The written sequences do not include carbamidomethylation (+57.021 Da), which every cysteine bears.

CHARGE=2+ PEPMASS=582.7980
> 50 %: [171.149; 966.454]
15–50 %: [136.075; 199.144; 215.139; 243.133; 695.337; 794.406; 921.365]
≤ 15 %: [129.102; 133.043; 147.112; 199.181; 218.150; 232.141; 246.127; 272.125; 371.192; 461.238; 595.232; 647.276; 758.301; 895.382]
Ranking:
1) VVGDVAYNEAK (very high)
Monoisotopic mass: 1163.5823 Da
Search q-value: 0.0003
Source protein: C-1-tetrahydrofolate synthase, cytoplasmic (MTHFD1, A0A8C0QKM5)
Residues: 322-332
Organism: Canis lupus
Measured neutral mass: 1163.581 Da
Ion assignments: a2 = 171.149, y9 = 966.454, b2 = 199.144, y6 = 695.337, immonium Y = 136.075, y7 = 794.406, y1-H2O = 129.102, int(VGD) = 272.125, b4 = 371.192, y1 = 147.112, y4 = 461.238, y2 = 218.150

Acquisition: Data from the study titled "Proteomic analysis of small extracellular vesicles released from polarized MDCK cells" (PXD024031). In terms of species, the sample is from Canis lupus familiaris. Serum-free media cleared by stepwise centrifugation and 0.22 µm filtration; sEVs pelleted by ultracentrifugation (P100); TCA precipitation; DTT/iodoacetic acid; trypsin; SCX and C18 tip cleanup; EASY-nLC 1200 with Q Exactive Plus, data-dependent MS/MS. Conditions of this sample: strain: MDCK; material: small extracellular vesicles (100,000 g pellet) from conditioned medium; medium: culture medium without fetal bovine serum. The enzyme used for digestion was trypsin.